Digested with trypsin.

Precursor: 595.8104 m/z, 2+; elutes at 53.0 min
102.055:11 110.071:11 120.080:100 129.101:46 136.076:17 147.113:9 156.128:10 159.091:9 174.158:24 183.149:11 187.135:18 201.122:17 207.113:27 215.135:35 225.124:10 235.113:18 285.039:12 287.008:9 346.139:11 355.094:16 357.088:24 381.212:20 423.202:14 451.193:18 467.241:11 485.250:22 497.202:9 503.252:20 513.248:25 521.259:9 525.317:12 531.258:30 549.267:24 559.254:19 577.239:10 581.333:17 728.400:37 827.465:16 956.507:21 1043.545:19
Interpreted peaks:
147.113 → y1 +K
381.212 → y3 +SF
581.333 → y5 +SI
728.400 → y6 +F
827.465 → y7 +V
956.507 → y8 +E
1043.545 → y9 +S
129.101 → y1-18
346.139 → b3-18
207.113 → a2
102.055 → E immonium
120.080 → F immonium
Putative peptide: FSEVFSISFK (99%)
Chemical formula: C58H83N11O16 | Mass error: +3.6 ppm | Bonds covered: 7 of 9 | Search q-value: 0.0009 | Measured neutral mass: 1189.606 Da | Cleavage: one end was not made by the enzyme | Residues whose order the peaks leave open: S6-I7, S8-F9